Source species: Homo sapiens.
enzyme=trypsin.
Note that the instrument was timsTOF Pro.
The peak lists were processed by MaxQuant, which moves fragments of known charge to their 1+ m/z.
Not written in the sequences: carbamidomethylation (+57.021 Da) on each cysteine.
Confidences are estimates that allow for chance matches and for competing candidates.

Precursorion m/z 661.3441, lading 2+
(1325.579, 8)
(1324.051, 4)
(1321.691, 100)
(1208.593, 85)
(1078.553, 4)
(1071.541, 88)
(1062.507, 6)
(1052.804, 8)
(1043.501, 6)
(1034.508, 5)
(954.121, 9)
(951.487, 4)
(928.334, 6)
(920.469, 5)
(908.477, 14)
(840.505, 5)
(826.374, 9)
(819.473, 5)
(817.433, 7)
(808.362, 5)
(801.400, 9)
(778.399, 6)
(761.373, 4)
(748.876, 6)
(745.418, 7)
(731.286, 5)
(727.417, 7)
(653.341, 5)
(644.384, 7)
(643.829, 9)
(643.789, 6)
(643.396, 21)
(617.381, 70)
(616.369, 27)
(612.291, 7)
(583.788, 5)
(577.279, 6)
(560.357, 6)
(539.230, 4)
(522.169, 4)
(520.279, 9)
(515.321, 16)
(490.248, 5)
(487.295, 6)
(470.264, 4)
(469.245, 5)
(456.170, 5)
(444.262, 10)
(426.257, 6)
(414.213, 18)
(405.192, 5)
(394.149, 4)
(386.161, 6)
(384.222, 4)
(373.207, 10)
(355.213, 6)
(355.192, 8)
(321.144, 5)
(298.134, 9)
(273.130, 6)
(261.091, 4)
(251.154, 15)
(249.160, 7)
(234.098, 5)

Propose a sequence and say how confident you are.
LHYYETPTGIK [near certain, 99%]

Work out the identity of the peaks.
249.160  y5-H2O 2+
251.154  b2
373.207  y7 2+
414.213  b3
515.321  y5
577.279  b4
616.369  y6
745.418  y7
908.477  y8
1062.507  b9
1071.541  y9
1208.593  y10
1321.691  precursor

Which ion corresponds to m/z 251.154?
That's b2 at m/z 251.154, in other words the first 2 residues (LH), charge 1+.

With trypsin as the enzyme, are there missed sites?
None were missed.

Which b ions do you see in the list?
b2, b3, b4 and b9.